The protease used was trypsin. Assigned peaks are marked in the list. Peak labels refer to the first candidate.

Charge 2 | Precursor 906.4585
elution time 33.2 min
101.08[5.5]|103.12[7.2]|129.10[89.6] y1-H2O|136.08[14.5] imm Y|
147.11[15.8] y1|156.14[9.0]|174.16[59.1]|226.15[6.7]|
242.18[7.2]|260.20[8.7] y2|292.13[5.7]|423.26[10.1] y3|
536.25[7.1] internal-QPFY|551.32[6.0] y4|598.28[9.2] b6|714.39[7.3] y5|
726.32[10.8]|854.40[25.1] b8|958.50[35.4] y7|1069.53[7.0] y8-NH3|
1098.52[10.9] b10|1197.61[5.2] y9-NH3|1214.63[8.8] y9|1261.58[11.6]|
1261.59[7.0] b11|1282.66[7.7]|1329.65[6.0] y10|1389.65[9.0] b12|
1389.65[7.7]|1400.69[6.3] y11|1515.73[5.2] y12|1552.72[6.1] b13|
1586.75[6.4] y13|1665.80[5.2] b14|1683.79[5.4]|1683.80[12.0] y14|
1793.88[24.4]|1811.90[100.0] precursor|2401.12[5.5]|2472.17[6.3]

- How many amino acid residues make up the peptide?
  It has 15 residues.

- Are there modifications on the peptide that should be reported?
  No modifications to list.

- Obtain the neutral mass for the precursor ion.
  Result 1810.902 Da; calc: (m/z − 1.00728) × 2.

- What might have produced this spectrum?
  {"KPADADQQPFYQYLK": "highly likely, 90%"}

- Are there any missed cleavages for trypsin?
  No, none.

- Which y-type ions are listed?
  y1, y2, y3, y4, y5, y7, y9, y10, y11, y12, y13 and y14.